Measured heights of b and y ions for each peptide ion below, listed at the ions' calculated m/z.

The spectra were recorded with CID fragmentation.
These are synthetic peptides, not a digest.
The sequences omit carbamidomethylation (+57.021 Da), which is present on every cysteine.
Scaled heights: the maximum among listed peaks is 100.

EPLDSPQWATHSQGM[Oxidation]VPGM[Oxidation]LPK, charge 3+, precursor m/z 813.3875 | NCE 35
244.166|0.92% <y2+>
281.157|0.25% <y5++>
329.683|2.52% <y6++>
340.187|0.38% <b3+>
357.250|1.67% <y3+>
379.217|0.33% <y7++>
452.735|1.81% <y8++>
455.214|1.33% <b4+>
481.246|2.90% <y9++>
504.285|0.67% <y4+>
542.246|1.94% <b5+>
545.275|1.69% <y10++>
561.307|2.17% <y5+>
639.298|1.09% <b6+>
657.321|11.71% <y12++>
658.359|54.59% <y6+>
675.310|2.31% <b12++>
707.844|18.74% <y13++>
739.339|7.42% <b13++>
743.363|31.59% <y14++>
757.428|9.89% <y7+>
767.357|2.92% <b7+>
836.403|18.41% <y15++>
841.367|1.08% <b15++>
890.902|2.22% <b16++>
900.432|3.36% <y16++>
904.463|3.95% <y8+>
939.428|1.82% <b17++>
948.958|100.00% <y17++>
953.436|0.91% <b8+>
961.485|12.85% <y9+>
992.474|32.57% <y18++>
1024.473|1.64% <b9+>
1041.456|4.35% <b19++>
1049.988|16.56% <y19++>
1089.543|5.67% <y10+>
1106.530|3.92% <y20++>
1125.521|0.70% <b10+>
1146.525|0.89% <b21++>
1155.056|0.51% <y21++>
1176.575|1.57% <y11+>
1262.580|0.32% <b11+>
1313.634|0.45% <y12+>
1349.612|0.10% <b12+>
1477.671|0.13% <b13+>
1485.719|0.05% <y14+>

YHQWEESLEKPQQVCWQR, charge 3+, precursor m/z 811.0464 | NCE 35
245.132|0.12% <y3++>
301.130|34.55% <b2+>
303.178|1.36% <y2+>
308.137|0.30% <b4++>
325.147|0.52% <y4++>
429.188|14.01% <b3+>
437.180|0.61% <b6++>
489.257|4.43% <y3+>
502.740|1.49% <y7++>
537.238|0.92% <b8++>
551.267|16.43% <y8++>
601.759|2.36% <b9++>
615.267|15.04% <b4+>
615.314|15.04% <y9++>
649.287|9.19% <y4+>
714.333|2.29% <b11++>
736.377|19.13% <y11++>
744.310|9.11% <b5+>
748.356|6.12% <y5+>
778.362|3.10% <b12++>
779.893|36.52% <y12++>
842.392|1.00% <b13++>
844.415|10.77% <y13++>
873.353|6.08% <b6+>
876.414|6.31% <y6+>
891.926|2.17% <b14++>
908.936|24.54% <y14++>
960.385|3.73% <b7+>
971.941|0.89% <b15++>
1001.976|79.44% <y15++>
1004.473|4.04% <y7+>
1064.981|1.29% <b16++>
1066.005|100.00% <y16++>
1073.469|3.69% <b8+>
1101.526|28.00% <y8+>
1129.010|2.81% <b17++>
1134.534|1.53% <y17++>
1202.511|13.96% <b9+>
1229.621|3.46% <y9+>
1330.606|3.84% <b10+>
1358.663|1.63% <y10+>
1555.718|0.08% <b12+>
1558.779|0.27% <y12+>
1942.875|0.18% <b15+>

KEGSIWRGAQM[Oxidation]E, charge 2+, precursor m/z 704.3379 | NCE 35
258.145|10.58% <b2+>
295.096|19.26% <y2+>
315.166|3.51% <b3+>
351.184|1.75% <b6++>
354.161|0.59% <y6++>
402.198|2.93% <b4+>
423.154|9.58% <y3+>
429.235|1.50% <b7++>
447.200|0.27% <y7++>
457.746|1.17% <b8++>
493.264|6.77% <b9++>
494.192|2.08% <y4+>
503.742|1.92% <y8++>
515.282|20.01% <b5+>
547.258|1.44% <y9++>
551.213|11.04% <y5+>
557.294|51.71% <b10++>
575.769|3.16% <y10++>
630.811|61.57% <b11++>
640.290|43.63% <y11++>
707.314|3.17% <y6+>
857.463|49.90% <b7+>
893.393|100.00% <y7+>
914.484|6.40% <b8+>
985.521|45.31% <b9+>
1006.477|26.88% <y8+>
1093.510|13.34% <y9+>
1113.580|40.70% <b10+>
1150.531|99.22% <y10+>
1260.615|1.21% <b11+>
1279.574|78.61% <y11+>

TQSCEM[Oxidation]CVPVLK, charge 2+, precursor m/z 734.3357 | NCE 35
230.114|8.25% <b2+>
260.197|6.67% <y2+>
317.146|2.07% <b3+>
359.265|2.48% <y3+>
431.730|0.46% <y7++>
456.318|100.00% <y4+>
477.176|0.99% <b4+>
496.251|0.36% <y8++>
555.386|6.28% <y5+>
576.267|1.95% <y9++>
606.219|4.06% <b5+>
619.783|28.15% <y10++>
683.812|2.65% <y11++>
715.417|8.39% <y6+>
753.254|1.73% <b6+>
862.453|9.01% <y7+>
913.285|2.60% <b7+>
991.495|11.13% <y8+>
1012.353|46.17% <b8+>
1109.406|1.65% <b9+>
1151.526|12.98% <y9+>
1208.474|9.92% <b10+>
1238.558|63.57% <y10+>
1321.558|15.38% <b11+>

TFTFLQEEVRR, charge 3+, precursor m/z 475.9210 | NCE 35
166.114|0.04% <y2++>
175.119|0.80% <y1+>
215.648|0.79% <y3++>
249.123|9.75% <b2+>
280.169|0.20% <y4++>
331.220|0.21% <y2+>
344.690|0.57% <y5++>
350.171|1.14% <b3+>
408.720|1.72% <y6++>
430.288|0.85% <y3+>
465.262|4.74% <y7++>
497.239|0.18% <b4+>
538.796|5.78% <y8++>
559.331|0.50% <y4+>
589.320|100.00% <y9++>
610.324|0.29% <b5+>
626.322|0.63% <b10++>
662.854|2.82% <y10++>
688.374|0.23% <y5+>
738.382|0.53% <b6+>
867.425|0.02% <b7+>
996.467|0.04% <b8+>

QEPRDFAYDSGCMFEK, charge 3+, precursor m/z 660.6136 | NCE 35
212.116|2.51% <y3++>
256.135|0.67% <b4++>
258.108|12.17% <b2+>
276.155|12.26% <y2+>
313.648|3.79% <b5++>
355.161|7.03% <b3+>
386.162|6.22% <y6++>
387.182|1.91% <b6++>
423.224|12.39% <y3+>
429.678|23.58% <y7++>
487.191|6.82% <y8++>
504.233|19.47% <b8++>
511.262|7.99% <b4+>
561.746|18.95% <b9++>
568.723|44.19% <y9++>
604.242|18.90% <y10++>
605.262|26.83% <b10++>
626.289|14.36% <b5+>
633.773|37.62% <b11++>
714.295|21.50% <y5+>
735.289|3.81% <y12++>
771.316|44.48% <y6+>
773.358|7.16% <b6+>
779.308|8.59% <b13++>
813.340|5.36% <y13++>
844.395|27.49% <b7+>
858.348|57.76% <y7+>
861.866|100.00% <y14++>
917.364|25.12% <b15++>
926.387|4.39% <y15++>
973.375|46.39% <y8+>
1007.458|7.43% <b8+>
1122.485|3.10% <b9+>
1136.439|15.04% <y9+>
1207.476|2.96% <y10+>
1209.517|3.17% <b10+>
1354.544|10.89% <y11+>

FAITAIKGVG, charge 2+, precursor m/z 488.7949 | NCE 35
175.108|0.46% <y2+>
219.113|44.09% <b2+>
232.129|2.89% <y3+>
323.200|0.28% <y7++>
332.197|24.74% <b3+>
360.224|15.48% <y4+>
373.234|9.99% <b7++>
379.742|25.46% <y8++>
401.745|2.21% <b8++>
415.261|8.07% <y9++>
433.245|17.26% <b4+>
451.279|48.88% <b9++>
473.308|45.90% <y5+>
504.282|21.23% <b5+>
544.345|41.53% <y6+>
617.366|14.59% <b6+>
645.393|100.00% <y7+>
745.461|8.15% <b7+>
758.477|59.91% <y8+>
802.482|14.17% <b8+>
829.514|3.49% <y9+>
901.551|3.46% <b9+>

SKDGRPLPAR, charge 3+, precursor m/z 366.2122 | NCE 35
166.084|2.11% <b3++>
172.108|3.28% <y3++>
175.119|17.70% <y1+>
216.134|8.68% <b2+>
246.156|0.67% <y2+>
272.646|6.62% <b5++>
277.176|1.52% <y5++>
321.172|3.53% <b6++>
331.161|19.98% <b3+>
343.209|14.32% <y3+>
355.227|66.31% <y6++>
377.714|4.99% <b7++>
383.738|66.36% <y7++>
388.183|2.59% <b4+>
426.240|11.74% <b8++>
441.251|100.00% <y8++>
461.759|27.05% <b9++>
505.299|8.78% <y9++>
553.346|8.01% <y5+>
641.337|1.72% <b6+>
754.421|1.10% <b7+>

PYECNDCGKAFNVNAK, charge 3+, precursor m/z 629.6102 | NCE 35
216.134|0.04% <y4++>
218.150|1.42% <y2+>
261.123|7.45% <b2+>
273.156|0.17% <y5++>
332.193|2.25% <y3+>
382.208|0.46% <y7++>
390.166|6.80% <b3+>
431.261|1.88% <y4+>
446.256|1.35% <y8++>
474.767|1.80% <y9++>
545.304|6.96% <y5+>
550.197|3.45% <b4+>
554.782|36.87% <y10++>
598.229|7.86% <b10++>
612.296|7.89% <y11++>
664.240|1.15% <b5+>
669.317|6.15% <y12++>
671.763|1.23% <b11++>
692.373|9.06% <y6+>
728.785|2.89% <b12++>
749.332|32.69% <y13++>
763.410|16.58% <y7+>
778.319|2.27% <b13++>
779.266|13.99% <b6+>
813.854|100.00% <y14++>
835.340|2.70% <b14++>
870.859|2.49% <b15++>
891.505|1.70% <y8+>
895.385|53.76% <y15++>
939.297|1.38% <b7+>
948.526|1.69% <y9+>
996.319|1.54% <b8+>
1108.557|1.68% <y10+>
1124.414|1.28% <b9+>
1195.451|0.33% <b10+>
1223.584|0.31% <y11+>
1337.627|0.29% <y12+>
1342.519|0.19% <b11+>
1456.562|0.12% <b12+>
1626.700|0.08% <y14+>

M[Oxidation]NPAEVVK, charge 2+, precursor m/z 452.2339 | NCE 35
147.113|3.51% <y1+>
246.181|3.72% <y2+>
262.086|28.44% <b2+>
273.168|0.69% <y5++>
321.695|8.62% <y6++>
345.250|5.65% <y3+>
359.138|1.77% <b3+>
430.175|4.09% <b4+>
474.292|3.99% <y4+>
559.218|3.36% <b5+>
642.382|100.00% <y6+>
658.286|3.28% <b6+>
756.425|5.52% <y7+>
757.355|7.87% <b7+>